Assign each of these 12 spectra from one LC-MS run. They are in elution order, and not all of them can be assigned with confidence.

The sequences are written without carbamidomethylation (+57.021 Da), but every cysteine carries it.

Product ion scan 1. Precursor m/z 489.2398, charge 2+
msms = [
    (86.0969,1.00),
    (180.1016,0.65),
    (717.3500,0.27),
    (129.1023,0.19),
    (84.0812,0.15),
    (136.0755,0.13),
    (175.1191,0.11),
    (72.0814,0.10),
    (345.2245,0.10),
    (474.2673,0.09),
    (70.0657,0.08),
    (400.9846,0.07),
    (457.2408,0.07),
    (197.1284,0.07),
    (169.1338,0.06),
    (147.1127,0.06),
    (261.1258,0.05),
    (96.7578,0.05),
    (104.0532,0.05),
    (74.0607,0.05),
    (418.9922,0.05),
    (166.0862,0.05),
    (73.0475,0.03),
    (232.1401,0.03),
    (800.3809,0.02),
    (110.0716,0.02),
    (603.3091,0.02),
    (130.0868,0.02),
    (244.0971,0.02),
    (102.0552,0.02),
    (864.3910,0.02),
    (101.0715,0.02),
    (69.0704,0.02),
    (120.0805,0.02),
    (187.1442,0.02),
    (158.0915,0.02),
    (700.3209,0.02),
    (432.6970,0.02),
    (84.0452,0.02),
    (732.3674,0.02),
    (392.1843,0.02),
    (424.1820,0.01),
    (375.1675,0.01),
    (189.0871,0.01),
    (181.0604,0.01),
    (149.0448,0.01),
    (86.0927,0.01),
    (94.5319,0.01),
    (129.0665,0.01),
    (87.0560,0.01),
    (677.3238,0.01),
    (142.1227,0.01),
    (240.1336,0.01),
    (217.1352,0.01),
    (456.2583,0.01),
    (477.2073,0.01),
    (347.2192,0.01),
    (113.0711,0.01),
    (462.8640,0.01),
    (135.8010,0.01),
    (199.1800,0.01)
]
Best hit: IM[+15.9949]NEEGLR (near certain, 99%)
Calculated monoisotopic mass: 976.4648 Da
Mass error: +0.3 ppm
Bonds covered: 6 of 7
Neutral mass: 976.465 Da
Order not fixed by the main ion series: G6-L7
Assigned peaks:
84.0452,immonium E-H2O
86.0969,immonium L/I
87.0560,immonium N
102.0552,immonium E
104.0532,immonium M
158.0915,y1-NH3+
175.1191,y1+
197.1284,b2-CH4SO+
261.1258,b2+
345.2245,y3+
375.1675,b3+
424.1820,y7-NH3++
432.6970,y7++
456.2583,y4-H2O+
457.2408,y4-NH3+
474.2673,y4+
603.3091,y5+
700.3209,y6-NH3+
717.3500,y6+
864.3910,y7+

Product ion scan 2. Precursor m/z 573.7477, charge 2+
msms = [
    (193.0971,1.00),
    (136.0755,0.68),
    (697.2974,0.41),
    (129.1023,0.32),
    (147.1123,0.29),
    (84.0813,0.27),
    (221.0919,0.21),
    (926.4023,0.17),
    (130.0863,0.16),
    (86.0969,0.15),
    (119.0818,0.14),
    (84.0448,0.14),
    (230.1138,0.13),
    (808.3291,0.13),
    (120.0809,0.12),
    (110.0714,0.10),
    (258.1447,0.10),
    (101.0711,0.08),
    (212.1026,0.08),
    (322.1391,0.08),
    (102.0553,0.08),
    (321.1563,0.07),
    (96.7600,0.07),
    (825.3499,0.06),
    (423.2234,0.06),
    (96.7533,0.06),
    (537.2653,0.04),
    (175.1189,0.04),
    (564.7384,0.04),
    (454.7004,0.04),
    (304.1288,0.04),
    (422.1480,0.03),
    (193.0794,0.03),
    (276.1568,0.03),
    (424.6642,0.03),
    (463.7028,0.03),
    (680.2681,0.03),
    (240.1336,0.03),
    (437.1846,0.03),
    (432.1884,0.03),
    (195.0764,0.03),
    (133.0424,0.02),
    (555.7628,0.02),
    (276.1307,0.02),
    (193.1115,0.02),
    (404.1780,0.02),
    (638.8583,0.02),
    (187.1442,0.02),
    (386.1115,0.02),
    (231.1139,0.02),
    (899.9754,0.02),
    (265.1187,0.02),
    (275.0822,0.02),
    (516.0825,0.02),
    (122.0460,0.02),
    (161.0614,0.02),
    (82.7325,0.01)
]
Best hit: GYTQCNFEK (near certain, 99%)
Calculated monoisotopic mass: 1145.4812 Da
Mass error: -0.3 ppm
Bonds covered: 7 of 8
Neutral mass: 1145.481 Da
Order not fixed by the main ion series: G1-Y2
Assigned peaks:
84.0448,immonium E-H2O
84.0813,immonium K-NH3
101.0711,immonium Q
102.0553,immonium E
120.0809,immonium F
129.1023,y1-H2O+
130.0863,y1-NH3+
133.0424,immonium C(cam)
136.0755,immonium Y
147.1123,y1+
193.0971,a2+
212.1026,internal TQ-H2O
221.0919,b2+
230.1138,internal TQ
258.1447,y2-H2O+
265.1187,internal YT
275.0822,internal CN
276.1568,y2+
304.1288,b3-H2O+
322.1391,b3+
404.1780,y6-H2O++
422.1480,internal CNF
423.2234,y3+
432.1884,b4-H2O+
454.7004,y7-H2O++
463.7028,y7++
537.2653,y4+
564.7384,precursor-H2O++
680.2681,y5-NH3+
697.2974,y5+
808.3291,y6-NH3+
825.3499,y6+
926.4023,y7+

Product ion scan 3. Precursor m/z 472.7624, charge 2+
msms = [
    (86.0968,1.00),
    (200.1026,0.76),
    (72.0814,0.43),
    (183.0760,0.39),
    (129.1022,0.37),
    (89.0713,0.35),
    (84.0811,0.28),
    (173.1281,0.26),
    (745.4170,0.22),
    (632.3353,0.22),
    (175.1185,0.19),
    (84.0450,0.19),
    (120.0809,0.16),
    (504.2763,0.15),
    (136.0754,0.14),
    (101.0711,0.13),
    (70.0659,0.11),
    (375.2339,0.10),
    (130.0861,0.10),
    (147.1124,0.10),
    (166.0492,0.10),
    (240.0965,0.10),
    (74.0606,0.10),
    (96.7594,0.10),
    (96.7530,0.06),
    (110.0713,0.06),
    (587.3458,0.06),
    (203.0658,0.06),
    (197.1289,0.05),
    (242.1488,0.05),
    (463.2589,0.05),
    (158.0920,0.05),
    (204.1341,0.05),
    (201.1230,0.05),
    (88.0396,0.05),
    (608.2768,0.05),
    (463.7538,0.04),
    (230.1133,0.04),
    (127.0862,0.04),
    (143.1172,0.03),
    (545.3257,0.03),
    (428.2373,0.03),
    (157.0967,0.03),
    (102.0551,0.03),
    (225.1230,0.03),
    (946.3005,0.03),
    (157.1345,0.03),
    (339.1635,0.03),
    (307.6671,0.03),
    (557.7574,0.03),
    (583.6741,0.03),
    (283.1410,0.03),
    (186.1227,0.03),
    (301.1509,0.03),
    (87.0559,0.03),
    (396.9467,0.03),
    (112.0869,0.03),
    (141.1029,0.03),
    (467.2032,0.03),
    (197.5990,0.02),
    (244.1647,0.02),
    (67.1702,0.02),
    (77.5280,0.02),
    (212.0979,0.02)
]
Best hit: AQIQESLR (near certain, 99%)
Calculated monoisotopic mass: 943.5087 Da
Mass error: +1.6 ppm
Bonds covered: 5 of 7
Neutral mass: 943.510 Da
Order not fixed by the main ion series: A1-Q2, S6-L7
Assigned peaks:
84.0450,immonium E-H2O
86.0968,immonium L/I
101.0711,immonium Q
102.0551,immonium E
112.0869,immonium R-NH3
158.0920,y1-NH3+
173.1281,internal SL-CO
175.1185,y1+
183.0760,b2-NH3+
200.1026,b2+
201.1230,internal SL
242.1488,internal QI
307.6671,y5-H2O++
375.2339,y3+
428.2373,y7-H2O++
463.7538,precursor-H2O++
504.2763,y4+
632.3353,y5+
745.4170,y6+

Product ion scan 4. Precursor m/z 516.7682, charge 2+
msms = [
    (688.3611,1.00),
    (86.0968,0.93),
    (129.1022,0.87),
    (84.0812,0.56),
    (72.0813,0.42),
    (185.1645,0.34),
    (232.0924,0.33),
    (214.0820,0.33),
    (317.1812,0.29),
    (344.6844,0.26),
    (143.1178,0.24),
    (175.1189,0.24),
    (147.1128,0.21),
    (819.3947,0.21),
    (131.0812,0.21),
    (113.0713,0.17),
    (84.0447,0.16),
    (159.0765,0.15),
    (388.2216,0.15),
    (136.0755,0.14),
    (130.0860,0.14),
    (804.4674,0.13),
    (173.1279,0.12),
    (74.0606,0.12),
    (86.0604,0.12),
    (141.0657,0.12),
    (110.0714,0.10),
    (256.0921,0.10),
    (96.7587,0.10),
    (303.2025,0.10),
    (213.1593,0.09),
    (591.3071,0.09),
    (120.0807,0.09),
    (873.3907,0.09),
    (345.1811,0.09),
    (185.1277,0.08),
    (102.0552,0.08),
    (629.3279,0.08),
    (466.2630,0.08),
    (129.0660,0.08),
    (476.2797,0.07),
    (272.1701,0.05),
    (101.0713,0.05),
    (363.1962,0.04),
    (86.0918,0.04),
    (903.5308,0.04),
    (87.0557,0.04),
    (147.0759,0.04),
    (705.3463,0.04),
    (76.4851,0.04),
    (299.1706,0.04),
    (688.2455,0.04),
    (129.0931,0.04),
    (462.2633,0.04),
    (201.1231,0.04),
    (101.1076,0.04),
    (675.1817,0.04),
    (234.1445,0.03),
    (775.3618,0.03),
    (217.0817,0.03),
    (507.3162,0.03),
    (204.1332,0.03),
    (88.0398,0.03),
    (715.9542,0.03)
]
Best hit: SSGIPETSVR (near certain, 99%)
Calculated monoisotopic mass: 1031.5247 Da
Mass error: -2.8 ppm
Bonds covered: 5 of 9
Neutral mass: 1031.522 Da
Order not fixed by the main ion series: S1-G3, T7-V9
Assigned peaks:
72.0813,immonium V
74.0606,immonium T
84.0447,immonium E-H2O
86.0968,immonium L/I
102.0552,immonium E
147.0759,a2+
175.1189,y1+
214.0820,b3-H2O+
232.0924,b3+
344.6844,y6++
462.2633,y4+
591.3071,y5+
688.3611,y6+
Another precursor seems to contribute: VLNNDLSTR/2 at m/z 516.28, with b2+ 213.1593, y3+ 363.1962, y4+ 476.2797, y6+ 705.3463, y7+ 819.3947

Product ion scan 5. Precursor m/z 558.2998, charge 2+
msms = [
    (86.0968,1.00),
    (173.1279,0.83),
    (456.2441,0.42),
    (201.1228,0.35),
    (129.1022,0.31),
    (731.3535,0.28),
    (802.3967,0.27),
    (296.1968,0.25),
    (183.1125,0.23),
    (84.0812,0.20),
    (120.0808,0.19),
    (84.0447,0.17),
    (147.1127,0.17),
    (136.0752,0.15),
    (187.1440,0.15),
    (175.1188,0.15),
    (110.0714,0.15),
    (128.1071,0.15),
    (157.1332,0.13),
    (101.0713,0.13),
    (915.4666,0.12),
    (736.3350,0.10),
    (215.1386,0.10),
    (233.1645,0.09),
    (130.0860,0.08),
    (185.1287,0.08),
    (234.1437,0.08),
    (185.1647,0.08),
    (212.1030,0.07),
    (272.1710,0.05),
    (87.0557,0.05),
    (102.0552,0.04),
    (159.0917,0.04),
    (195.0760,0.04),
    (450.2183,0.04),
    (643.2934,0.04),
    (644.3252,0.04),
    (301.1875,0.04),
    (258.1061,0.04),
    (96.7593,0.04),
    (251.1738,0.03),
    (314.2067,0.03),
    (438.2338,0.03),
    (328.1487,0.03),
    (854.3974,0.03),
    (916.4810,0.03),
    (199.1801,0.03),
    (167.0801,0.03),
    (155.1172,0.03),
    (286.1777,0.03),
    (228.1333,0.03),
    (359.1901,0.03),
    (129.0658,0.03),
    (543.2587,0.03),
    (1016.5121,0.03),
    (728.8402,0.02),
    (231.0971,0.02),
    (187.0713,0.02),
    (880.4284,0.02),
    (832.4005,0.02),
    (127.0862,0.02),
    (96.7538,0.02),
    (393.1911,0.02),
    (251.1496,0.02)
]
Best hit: VTLASSTPPDK (near certain, 99%)
Calculated monoisotopic mass: 1114.5870 Da
Mass error: -1.8 ppm
Bonds covered: 8 of 10
Neutral mass: 1114.585 Da
Order not fixed by the main ion series: S6-T7, P9-D10
Assigned peaks:
84.0812,immonium K-NH3
86.0968,immonium L/I
129.1022,y1-H2O+
130.0860,y1-NH3+
147.1127,y1+
157.1332,internal LA-CO
173.1279,a2+
183.1125,b2-H2O+
185.1287,internal LA
187.1440,internal TL-CO
201.1228,b2+
215.1386,internal TL
286.1777,internal TLA
296.1968,b3-H2O+
314.2067,b3+
359.1901,y3+
393.1911,y8-NH3++
438.2338,y4-H2O+
456.2441,y4+
644.3252,y6+
731.3535,y7+
802.3967,y8+
915.4666,y9+
1016.5121,y10+

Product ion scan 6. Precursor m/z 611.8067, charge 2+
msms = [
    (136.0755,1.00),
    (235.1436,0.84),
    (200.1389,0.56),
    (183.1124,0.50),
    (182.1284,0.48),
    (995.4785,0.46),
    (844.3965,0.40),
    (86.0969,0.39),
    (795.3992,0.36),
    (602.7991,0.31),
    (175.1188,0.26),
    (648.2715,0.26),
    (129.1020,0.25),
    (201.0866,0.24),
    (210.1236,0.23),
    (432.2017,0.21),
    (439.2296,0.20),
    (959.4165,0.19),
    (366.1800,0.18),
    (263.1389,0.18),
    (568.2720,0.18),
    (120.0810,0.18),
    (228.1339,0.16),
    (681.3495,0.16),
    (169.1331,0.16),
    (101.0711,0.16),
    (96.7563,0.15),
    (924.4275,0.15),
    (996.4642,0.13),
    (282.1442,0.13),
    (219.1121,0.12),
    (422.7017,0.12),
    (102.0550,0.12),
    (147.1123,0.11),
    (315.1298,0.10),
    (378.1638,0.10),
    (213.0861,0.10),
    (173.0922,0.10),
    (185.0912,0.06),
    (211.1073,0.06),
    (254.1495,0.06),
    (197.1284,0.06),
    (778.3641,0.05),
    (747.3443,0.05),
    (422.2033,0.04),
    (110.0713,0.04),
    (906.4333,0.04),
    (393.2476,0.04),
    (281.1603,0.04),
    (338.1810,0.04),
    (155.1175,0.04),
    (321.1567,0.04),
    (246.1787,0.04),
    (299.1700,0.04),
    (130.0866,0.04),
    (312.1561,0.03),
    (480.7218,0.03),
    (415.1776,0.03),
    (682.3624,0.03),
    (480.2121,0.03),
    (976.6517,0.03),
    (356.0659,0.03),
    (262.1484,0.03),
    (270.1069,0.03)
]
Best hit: QVAENLETYR (near certain, 99%)
Calculated monoisotopic mass: 1221.5990 Da
Mass error: -0.1 ppm
Bonds covered: 8 of 9
Neutral mass: 1221.599 Da
Order not fixed by the main ion series: Q1-V2
Assigned peaks:
86.0969,immonium L/I
101.0711,a1+
102.0550,immonium E
136.0755,immonium Y
173.0922,internal AE-CO
175.1188,y1+
200.1389,a2+
201.0866,internal AE
210.1236,b2-H2O+
211.1073,b2-NH3+
228.1339,b2+
281.1603,b3-H2O+
282.1442,b3-NH3+
299.1700,b3+
315.1298,internal AEN
321.1567,y2-NH3+
338.1810,y2+
422.2033,y3-NH3+
439.2296,y3+
568.2720,y4+
602.7991,precursor-H2O++
681.3495,y5+
795.3992,y6+
906.4333,y7-H2O+
995.4785,y8+

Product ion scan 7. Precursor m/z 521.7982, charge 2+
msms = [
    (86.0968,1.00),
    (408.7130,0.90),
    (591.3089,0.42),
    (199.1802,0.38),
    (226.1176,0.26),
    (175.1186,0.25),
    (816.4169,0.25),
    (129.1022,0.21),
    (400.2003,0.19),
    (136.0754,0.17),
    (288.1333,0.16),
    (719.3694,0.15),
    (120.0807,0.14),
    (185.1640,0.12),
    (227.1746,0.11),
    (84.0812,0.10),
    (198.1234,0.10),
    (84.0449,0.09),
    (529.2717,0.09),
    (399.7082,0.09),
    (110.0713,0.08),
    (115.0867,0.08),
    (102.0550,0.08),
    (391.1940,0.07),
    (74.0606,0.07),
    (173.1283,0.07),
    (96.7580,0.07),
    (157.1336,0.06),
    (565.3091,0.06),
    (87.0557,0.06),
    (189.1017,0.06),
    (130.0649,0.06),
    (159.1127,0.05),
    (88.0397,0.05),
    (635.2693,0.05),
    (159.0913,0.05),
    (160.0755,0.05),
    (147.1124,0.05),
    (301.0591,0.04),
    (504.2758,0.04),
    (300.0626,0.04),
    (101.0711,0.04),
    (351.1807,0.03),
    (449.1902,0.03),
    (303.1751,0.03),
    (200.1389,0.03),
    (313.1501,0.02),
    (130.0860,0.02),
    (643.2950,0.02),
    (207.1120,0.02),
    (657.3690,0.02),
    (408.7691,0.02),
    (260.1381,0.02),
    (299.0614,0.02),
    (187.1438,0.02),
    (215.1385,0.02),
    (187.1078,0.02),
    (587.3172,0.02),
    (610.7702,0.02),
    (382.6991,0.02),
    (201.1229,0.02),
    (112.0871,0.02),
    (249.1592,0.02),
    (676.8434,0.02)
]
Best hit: LLPQSITDR (near certain, 99%)
Calculated monoisotopic mass: 1041.5819 Da
Mass error: -0.0 ppm
Bonds covered: 6 of 8
Neutral mass: 1041.582 Da
Order not fixed by the main ion series: T7-D8
Assigned peaks:
74.0606,immonium T
84.0449,immonium Q-NH3
86.0968,immonium L/I
88.0397,immonium D
101.0711,immonium Q
112.0871,immonium R-NH3
173.1283,internal SI-CO
175.1186,y1+
187.1438,internal IT-CO
198.1234,internal PQ-CO
199.1802,a2+
201.1229,internal SI
215.1385,internal IT
226.1176,internal PQ
227.1746,b2+
313.1501,internal PQS
351.1807,y6-H2O++
391.1940,y3+
399.7082,y7-H2O++
400.2003,y7-NH3++
408.7130,y7++
504.2758,y4+
591.3089,y5+
719.3694,y6+
816.4169,y7+

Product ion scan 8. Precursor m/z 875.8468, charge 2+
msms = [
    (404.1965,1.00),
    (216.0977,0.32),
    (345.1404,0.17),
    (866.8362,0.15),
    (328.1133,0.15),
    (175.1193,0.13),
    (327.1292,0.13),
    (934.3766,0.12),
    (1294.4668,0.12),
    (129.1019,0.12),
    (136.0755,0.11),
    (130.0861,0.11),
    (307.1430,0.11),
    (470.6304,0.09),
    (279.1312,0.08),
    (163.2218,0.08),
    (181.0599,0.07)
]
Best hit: QSELDDEDDWNPCK (very likely, 90%)
Calculated monoisotopic mass: 1749.6788 Da
Mass error: +0.1 ppm
Bonds covered: 5 of 13
Neutral mass: 1749.679 Da
Order not fixed by the main ion series: Q1-S2, L4-E7, D8-N11, C13-K14
Assigned peaks:
129.1019,y1-H2O+
130.0861,y1-NH3+
216.0977,b2+
307.1430,y2+
327.1292,b3-H2O+
328.1133,b3-NH3+
345.1404,b3+
404.1965,y3+
866.8362,precursor-H2O++
934.3766,y7+

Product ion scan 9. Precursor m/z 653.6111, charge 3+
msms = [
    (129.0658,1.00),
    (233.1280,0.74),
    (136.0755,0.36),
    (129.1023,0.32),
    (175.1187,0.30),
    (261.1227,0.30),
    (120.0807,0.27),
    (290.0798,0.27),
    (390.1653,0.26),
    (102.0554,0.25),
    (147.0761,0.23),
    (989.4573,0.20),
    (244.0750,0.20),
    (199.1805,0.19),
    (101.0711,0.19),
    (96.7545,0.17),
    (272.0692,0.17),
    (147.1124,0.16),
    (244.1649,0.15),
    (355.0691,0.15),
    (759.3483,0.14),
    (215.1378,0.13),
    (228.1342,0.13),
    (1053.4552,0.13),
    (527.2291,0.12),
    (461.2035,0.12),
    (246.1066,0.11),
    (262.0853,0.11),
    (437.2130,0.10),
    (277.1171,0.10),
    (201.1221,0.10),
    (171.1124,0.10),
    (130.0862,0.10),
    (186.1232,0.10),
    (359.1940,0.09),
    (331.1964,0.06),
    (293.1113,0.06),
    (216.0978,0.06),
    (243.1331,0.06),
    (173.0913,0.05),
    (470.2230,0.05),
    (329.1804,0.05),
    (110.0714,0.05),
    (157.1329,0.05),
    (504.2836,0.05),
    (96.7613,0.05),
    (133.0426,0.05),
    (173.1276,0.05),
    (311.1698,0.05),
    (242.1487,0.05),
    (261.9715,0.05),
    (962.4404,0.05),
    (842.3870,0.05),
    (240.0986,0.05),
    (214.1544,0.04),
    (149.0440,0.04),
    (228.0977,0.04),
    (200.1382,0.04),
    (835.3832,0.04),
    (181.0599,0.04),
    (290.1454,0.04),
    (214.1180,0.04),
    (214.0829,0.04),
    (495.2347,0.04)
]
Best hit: ECPYEAGVFM[+15.9949]ANHFDR (very likely, 90%)
Calculated monoisotopic mass: 1957.8087 Da
Mass error: +1.4 ppm
Bonds covered: 6 of 15
Neutral mass: 1957.811 Da
Order not fixed by the main ion series: E1-C2, P3-V8, F9-M10, A11-H13
Assigned peaks:
102.0554,a1+
110.0714,immonium H
120.0807,immonium F
133.0426,immonium C(cam)
136.0755,immonium Y
175.1187,y1+
228.1342,internal AGV
262.0853,a2+
272.0692,b2-H2O+
290.0798,b2+
290.1454,y2+
390.1653,internal PYE
437.2130,y3+
461.2035,internal PYEA
495.2347,y8-CH4SO++
527.2291,y8++
759.3483,y6+
835.3832,y14++
842.3870,y7-CH4SO+
989.4573,y8-CH4SO+

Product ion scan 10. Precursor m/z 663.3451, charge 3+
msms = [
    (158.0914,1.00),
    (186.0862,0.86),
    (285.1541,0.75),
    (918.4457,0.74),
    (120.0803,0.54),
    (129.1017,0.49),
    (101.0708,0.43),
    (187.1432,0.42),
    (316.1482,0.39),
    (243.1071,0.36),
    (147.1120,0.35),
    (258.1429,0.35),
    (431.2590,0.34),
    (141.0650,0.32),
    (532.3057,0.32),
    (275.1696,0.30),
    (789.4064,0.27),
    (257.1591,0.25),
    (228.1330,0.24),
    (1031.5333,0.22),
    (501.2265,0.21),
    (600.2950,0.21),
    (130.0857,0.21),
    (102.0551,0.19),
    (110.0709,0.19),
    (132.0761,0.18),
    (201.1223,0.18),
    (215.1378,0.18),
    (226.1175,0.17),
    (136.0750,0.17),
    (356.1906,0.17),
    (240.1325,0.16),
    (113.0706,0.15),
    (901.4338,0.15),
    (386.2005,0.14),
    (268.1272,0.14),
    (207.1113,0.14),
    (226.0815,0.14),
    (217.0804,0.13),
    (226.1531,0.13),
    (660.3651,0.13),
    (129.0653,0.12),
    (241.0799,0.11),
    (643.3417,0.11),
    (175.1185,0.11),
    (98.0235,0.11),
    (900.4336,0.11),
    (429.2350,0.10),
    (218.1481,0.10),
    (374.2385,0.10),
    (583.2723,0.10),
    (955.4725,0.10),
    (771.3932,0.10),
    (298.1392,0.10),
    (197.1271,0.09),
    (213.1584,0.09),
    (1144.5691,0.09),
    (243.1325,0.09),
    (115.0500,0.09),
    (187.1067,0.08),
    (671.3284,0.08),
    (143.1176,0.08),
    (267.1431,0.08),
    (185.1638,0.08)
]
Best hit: TLLWEQEIYLNFYQK (toss-up, 40%); alternatively TLLWEQEIYLNFQYK (long shot, 35%); alternatively something else (long shot, 25%)
These differ by one swap of neighbours.
Neutral mass: 1987.013 Da
Assigned peaks (top candidate):
101.0708,immonium Q
102.0551,immonium E
120.0803,immonium F
129.1017,y1-H2O+
130.0857,y1-NH3+
136.0750,immonium Y
147.1120,y1+
187.1432,a2+
197.1271,b2-H2O+
215.1378,b2+
257.1591,y2-H2O+
258.1429,y2-NH3+
275.1696,y2+
643.3417,b5+
771.3932,b6+
900.4336,b7+
Another precursor seems to contribute: NAVTDVLNQIEEQTGVQK/3 at m/z 662.68, with b2+ 186.0862, b3+ 285.1541, y3+ 374.2385, b4+ 386.2005, y4+ 431.2590, b5+ 501.2265, y5+ 532.3057, b6+ 600.2950, y6+ 660.3651, y7+ 789.4064, y8+ 918.4457, b9+ 955.4725, y9+ 1031.5333

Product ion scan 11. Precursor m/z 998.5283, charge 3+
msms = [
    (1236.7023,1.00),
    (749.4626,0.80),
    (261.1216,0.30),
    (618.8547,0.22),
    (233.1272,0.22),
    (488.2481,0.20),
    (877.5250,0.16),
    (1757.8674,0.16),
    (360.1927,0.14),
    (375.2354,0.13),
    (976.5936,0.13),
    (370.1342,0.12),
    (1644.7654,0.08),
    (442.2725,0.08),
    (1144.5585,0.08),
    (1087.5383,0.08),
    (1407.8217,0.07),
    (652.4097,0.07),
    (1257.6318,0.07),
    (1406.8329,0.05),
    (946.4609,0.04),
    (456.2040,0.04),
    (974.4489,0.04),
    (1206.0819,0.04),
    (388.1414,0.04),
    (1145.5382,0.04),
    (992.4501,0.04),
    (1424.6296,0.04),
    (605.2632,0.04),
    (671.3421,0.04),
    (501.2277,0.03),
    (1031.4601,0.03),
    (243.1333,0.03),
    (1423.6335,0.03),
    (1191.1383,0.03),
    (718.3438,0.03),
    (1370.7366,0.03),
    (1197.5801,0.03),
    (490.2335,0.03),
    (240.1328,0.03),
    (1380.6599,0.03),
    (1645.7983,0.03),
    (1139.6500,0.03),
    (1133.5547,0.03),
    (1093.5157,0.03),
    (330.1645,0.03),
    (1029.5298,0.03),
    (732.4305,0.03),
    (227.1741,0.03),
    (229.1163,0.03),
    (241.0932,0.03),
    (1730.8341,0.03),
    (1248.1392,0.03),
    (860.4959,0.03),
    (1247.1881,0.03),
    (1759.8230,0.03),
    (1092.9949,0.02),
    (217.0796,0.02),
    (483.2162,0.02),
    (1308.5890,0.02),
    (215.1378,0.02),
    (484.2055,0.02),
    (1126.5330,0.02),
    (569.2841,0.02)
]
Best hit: GNSEIIDGTTVHSYLGIPYVQPPIGPLR (very likely, 90%)
Calculated monoisotopic mass: 2992.5658 Da
Mass error: -0.9 ppm
Bonds covered: 12 of 27
Neutral mass: 2992.563 Da
Order not fixed by the main ion series: G1-E4, I6-V11, H12-L15, P23-I24, G25-R28
Assigned peaks:
215.1378,internal EI-CO
217.0796,internal SE
227.1741,internal II
229.1163,internal ID
233.1272,internal PY-CO
241.0932,b3-H2O+
243.1333,internal EI
261.1216,internal PY
330.1645,internal SEI
360.1927,internal PYV
370.1342,b4-H2O+
375.2354,y7++
388.1414,b4+
442.2725,y4+
483.2162,b5-H2O+
484.2055,b5-NH3+
488.2481,internal PYVQ
501.2277,b5+
618.8547,y11++
652.4097,y6+
732.4305,y7-NH3+
749.4626,y7+
860.4959,y8-NH3+
877.5250,y8+
976.5936,y9+
1087.5383,b11+
1139.6500,y10+
1236.7023,y11+
1247.1881,y23++
1406.8329,y13+
1644.7654,b16+
1757.8674,b17+

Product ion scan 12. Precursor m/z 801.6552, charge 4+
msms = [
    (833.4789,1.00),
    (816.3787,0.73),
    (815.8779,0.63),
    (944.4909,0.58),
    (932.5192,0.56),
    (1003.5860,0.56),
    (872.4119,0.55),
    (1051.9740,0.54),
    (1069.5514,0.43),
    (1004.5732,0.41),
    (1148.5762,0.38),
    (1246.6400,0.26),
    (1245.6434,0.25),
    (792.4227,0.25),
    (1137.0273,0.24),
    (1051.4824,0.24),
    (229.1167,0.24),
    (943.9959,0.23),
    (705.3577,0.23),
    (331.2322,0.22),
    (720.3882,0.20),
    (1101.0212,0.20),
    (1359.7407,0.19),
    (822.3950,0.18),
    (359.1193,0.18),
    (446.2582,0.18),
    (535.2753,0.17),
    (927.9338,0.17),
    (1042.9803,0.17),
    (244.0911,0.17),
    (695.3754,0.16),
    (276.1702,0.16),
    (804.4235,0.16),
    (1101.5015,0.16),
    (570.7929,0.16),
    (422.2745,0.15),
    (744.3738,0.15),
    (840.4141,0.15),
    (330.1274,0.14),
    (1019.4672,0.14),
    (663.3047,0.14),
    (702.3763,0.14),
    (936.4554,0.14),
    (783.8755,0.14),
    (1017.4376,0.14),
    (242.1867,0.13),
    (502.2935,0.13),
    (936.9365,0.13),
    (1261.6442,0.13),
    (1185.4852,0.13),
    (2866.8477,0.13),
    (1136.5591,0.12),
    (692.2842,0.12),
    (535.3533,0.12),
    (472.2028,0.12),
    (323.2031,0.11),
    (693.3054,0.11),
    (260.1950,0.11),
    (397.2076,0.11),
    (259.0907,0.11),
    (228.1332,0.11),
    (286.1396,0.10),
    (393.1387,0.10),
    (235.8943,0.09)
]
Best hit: LKVYDTIVAVDDQLM[+15.9949]EDVAHQVCVDALK (near certain, 99%)
Calculated monoisotopic mass: 3202.5890 Da
Mass error: +0.8 ppm
Bonds covered: 16 of 27
Neutral mass: 3202.592 Da
Order not fixed by the main ion series: L1-K2, V3-T6, V8-A9, M15-V18, C23-V24, L27-K28
Assigned peaks:
228.1332,internal QV
242.1867,b2+
244.0911,internal DQ
260.1950,y2+
286.1396,internal AVD
330.1274,internal VDD
331.2322,y3+
359.1193,internal DDQ
446.2582,y4+
472.2028,internal DDQL
502.2935,b9++
535.2753,y9++
570.7929,y10++
702.3763,b6-H2O+
705.3577,y6+
720.3882,b6+
783.8755,y14-CH4SO++
804.4235,y7+
815.8779,y14++
816.3787,y14++ isotope
833.4789,b7+
872.4119,y15++
927.9338,y16-NH3++
936.4554,y16++
1003.5860,b9+
1042.9803,y18-NH3++
1051.4824,y18++
1069.5514,y9+
1101.0212,y19++
1136.5591,b20++

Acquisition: The biological material was derived from Trichoplax sp. H2. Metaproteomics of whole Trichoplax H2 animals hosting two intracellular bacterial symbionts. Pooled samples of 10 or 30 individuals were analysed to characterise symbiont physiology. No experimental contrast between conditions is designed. Conditions of this sample: material: whole animals. Proteins were proteolysed with trypsin. Which instrument and fragmentation? Q Exactive and HCD.